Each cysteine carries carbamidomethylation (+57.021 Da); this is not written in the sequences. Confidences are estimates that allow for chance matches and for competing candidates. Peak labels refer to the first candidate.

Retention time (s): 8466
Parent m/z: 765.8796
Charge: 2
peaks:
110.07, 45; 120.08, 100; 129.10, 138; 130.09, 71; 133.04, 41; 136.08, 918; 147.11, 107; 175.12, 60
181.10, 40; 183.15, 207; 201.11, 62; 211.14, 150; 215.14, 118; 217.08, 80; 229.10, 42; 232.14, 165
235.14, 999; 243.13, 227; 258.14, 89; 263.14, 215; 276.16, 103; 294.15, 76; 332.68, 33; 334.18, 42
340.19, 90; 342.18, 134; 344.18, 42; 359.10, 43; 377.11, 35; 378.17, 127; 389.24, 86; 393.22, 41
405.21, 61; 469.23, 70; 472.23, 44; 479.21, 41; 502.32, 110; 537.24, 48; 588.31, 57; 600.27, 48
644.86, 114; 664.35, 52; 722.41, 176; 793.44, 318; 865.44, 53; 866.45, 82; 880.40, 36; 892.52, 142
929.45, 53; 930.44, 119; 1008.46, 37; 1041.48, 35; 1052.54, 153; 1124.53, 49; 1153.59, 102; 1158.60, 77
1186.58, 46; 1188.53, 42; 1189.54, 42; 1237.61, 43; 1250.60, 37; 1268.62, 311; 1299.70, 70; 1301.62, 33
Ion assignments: 147.11 (y1) | 276.16 (y2) | 389.24 (y3) | 502.32 (y4) | 722.41 (y6) | 793.44 (y7) | 892.52 (y8) | 1052.54 (y9) | 1153.59 (y10) | 1268.62 (y11) | 263.14 (b2) | 378.17 (b3) | 479.21 (b4) | 129.10 (y1-H2O) | 130.09 (y1-NH3) | 258.14 (y2-H2O) | 1250.60 (y11-H2O) | 235.14 (a2) | 215.14 (IE-CO internal) | 217.08 (DT internal) | 243.13 (IE internal) | 334.18 (GYL internal) | 359.10 (DTC-H2O internal) | 377.11 (DTC internal) | 405.21 (AGYL internal) | 133.04 (immonium C(cam)) | 136.08 (immonium Y)
Peptide: YVDTCVAGYLIEK
Match confidence: 0.99
Modifications: only the fixed ones
Precursor error: +0.7 ppm
Matched intensity: 66%
Bond coverage: 10 of 12
Observed mass: 1529.745 Da
Order taken from the database: Y1-V2, G8-Y9
Another precursor seems to contribute: MPLEEPYFEVM[+15.9949]K (2+, m/z 764.85): 229.10 (b2) | 294.15 (y2) | 342.18 (b3) | 393.22 (y3) | 600.27 (b5) | 929.45 (y7)

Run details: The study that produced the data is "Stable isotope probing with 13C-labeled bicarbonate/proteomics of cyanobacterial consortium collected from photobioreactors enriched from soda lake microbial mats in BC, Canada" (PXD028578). The sample: organism: cyanobacterial consortium (Candidatus Phormidium alkaliphilum with heterotrophic bacteria); material: cell pellet; treatment: 13C-bicarbonate (2% 13C); setting: stirred photobioreactor, 16:8 h light:dark. Proteins were digested with trypsin. Fragmentation was carried out by HCD, with Q Exactive as the instrument.